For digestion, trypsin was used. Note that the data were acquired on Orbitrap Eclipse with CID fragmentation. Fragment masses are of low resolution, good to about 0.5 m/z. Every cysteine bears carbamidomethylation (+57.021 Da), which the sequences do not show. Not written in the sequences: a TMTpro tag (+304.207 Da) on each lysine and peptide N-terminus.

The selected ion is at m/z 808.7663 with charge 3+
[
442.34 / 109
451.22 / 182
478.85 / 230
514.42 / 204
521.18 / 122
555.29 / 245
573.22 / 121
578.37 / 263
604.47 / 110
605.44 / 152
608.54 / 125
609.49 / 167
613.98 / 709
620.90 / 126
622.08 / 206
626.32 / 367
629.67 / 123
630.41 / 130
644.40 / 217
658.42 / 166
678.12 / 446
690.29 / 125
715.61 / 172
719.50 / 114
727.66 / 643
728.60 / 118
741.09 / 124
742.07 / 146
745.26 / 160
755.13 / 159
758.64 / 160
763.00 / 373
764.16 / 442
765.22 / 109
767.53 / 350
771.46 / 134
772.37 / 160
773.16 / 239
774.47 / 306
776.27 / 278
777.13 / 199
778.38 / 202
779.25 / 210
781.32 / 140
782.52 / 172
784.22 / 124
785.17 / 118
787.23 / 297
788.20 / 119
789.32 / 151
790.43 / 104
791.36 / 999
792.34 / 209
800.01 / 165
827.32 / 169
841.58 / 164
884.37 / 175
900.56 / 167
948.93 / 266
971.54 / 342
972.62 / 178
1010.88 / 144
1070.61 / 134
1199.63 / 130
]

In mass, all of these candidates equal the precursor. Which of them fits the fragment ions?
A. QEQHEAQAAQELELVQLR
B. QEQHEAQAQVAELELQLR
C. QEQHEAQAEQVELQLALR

The answer is B.

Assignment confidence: confident
Peak labels:
478.85: b5++
514.42: b6++
578.37: b7++
613.98: b8++
658.42: y5+
678.12: b9++
690.29: b3+
727.66: b10++
763.00: b11++
771.46: y6+
827.32: b4+ or b12++
900.56: y7+
971.54: y8+
972.62: y8+ iso1
1070.61: y9+